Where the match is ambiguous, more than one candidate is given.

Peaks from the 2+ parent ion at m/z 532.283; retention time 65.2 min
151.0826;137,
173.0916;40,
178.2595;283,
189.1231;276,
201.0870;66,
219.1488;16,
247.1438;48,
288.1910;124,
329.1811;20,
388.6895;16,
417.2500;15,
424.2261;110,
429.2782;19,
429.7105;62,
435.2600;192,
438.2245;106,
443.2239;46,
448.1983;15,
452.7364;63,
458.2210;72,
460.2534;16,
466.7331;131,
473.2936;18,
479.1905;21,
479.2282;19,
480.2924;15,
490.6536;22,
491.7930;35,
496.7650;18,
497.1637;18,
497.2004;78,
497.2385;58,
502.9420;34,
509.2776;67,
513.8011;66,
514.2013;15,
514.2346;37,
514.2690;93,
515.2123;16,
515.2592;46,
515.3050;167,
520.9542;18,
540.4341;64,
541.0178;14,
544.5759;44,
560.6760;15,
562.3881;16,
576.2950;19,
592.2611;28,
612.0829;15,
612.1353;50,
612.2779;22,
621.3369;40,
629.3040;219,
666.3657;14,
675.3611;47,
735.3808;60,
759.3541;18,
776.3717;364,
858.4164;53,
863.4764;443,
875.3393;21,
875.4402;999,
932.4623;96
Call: AEKNWFVGL, probability 99%
Molecular formula: C51H74N12O13 | Theoretical neutral mass: 1062.5498 Da | Share of listed intensity explained: 66% | Cleavages seen: 8 of 8 | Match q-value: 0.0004
Ion assignments:
151.0826;137 none,
173.0916;40 a2,
178.2595;283 none,
189.1231;276 y2,
201.0870;66 b2,
219.1488;16 internal-FV-28,
247.1438;48 internal-FV,
288.1910;124 y3,
329.1811;20 b3,
388.6895;16 b6(2+),
417.2500;15 y4-18,
424.2261;110 none,
429.2782;19 none,
429.7105;62 b7-17(2+),
435.2600;192 y4,
438.2245;106 b7(2+),
443.2239;46 b4,
448.1983;15 internal-NWF,
452.7364;63 none,
458.2210;72 b8-17(2+),
460.2534;16 none,
466.7331;131 b8(2+),
473.2936;18 none,
479.1905;21 none,
479.2282;19 none,
480.2924;15 none,
490.6536;22 none,
491.7930;35 none,
496.7650;18 y8(2+),
497.1637;18 none,
497.2004;78 none,
497.2385;58 none,
502.9420;34 none,
509.2776;67 none,
513.8011;66 none,
514.2013;15 none,
514.2346;37 none,
514.2690;93 none,
515.2123;16 none,
515.2592;46 none,
515.3050;167 none,
520.9542;18 none,
540.4341;64 none,
541.0178;14 none,
544.5759;44 none,
560.6760;15 none,
562.3881;16 none,
576.2950;19 internal-KNWF,
592.2611;28 none,
612.0829;15 none,
612.1353;50 none,
612.2779;22 b5-17,
621.3369;40 y5,
629.3040;219 b5,
666.3657;14 none,
675.3611;47 none,
735.3808;60 y6,
759.3541;18 none,
776.3717;364 b6,
858.4164;53 b7-17,
863.4764;443 y7,
875.3393;21 none,
875.4402;999 b7,
932.4623;96 b8

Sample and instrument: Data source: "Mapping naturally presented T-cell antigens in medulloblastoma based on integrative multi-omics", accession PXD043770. The material is from Homo sapiens. The sample: material: brain tumor tissue; clinical group: medulloblastoma; extract: HLA class I immunoprecipitation (W6/32). Keep in mind that nobody digested this sample with a protease before measuring it. Instrument: Orbitrap Fusion Lumos (fragmentation by CID).